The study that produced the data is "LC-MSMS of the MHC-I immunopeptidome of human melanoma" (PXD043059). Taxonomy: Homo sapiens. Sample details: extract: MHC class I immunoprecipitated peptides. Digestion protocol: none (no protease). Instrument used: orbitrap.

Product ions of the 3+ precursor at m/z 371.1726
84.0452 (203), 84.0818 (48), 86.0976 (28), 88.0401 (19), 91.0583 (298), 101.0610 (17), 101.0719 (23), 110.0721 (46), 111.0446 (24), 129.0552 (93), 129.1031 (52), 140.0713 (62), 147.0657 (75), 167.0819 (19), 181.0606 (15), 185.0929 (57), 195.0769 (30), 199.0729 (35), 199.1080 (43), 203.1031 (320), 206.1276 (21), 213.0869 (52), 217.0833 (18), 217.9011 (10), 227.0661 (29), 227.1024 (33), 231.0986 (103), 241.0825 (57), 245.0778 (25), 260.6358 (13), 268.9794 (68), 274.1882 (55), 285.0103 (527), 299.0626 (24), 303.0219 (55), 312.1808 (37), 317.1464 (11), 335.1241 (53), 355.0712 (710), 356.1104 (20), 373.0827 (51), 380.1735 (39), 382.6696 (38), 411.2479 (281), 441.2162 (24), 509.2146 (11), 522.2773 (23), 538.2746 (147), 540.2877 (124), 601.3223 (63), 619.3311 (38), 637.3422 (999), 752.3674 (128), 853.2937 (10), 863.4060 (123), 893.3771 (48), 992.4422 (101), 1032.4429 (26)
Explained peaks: 637.3422 y5, 203.1031 a2, 411.2479 y3, 84.0452 imm E-H2O, 752.3674 y6, 540.2877 y4, 863.4060 y7-H2O, 231.0986 b2, 992.4422 y8-H2O, 274.1882 y2, 213.0869 b2-H2O, 110.0721 imm H, 199.1080 internal PE-CO, 619.3311 y5-H2O, 227.1024 internal PE, 227.0661 internal ED-H2O, 245.0778 internal ED, 441.2162 y7²⁺, 522.2773 y4-H2O, 206.1276 y3²⁺, 88.0401 imm D, 217.0833 internal ED-CO
First choice: TEEDPEHRV [0.99]
PTMs: none; Formula: C45H70N14O19; Share of listed intensity explained: 49%; Cleavages seen: 6 of 8; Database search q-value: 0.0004; From protein: Protein OS-9 (OS9, Q13438); Location: 533-541; Species: Homo sapiens; Observed mass: 1110.496 Da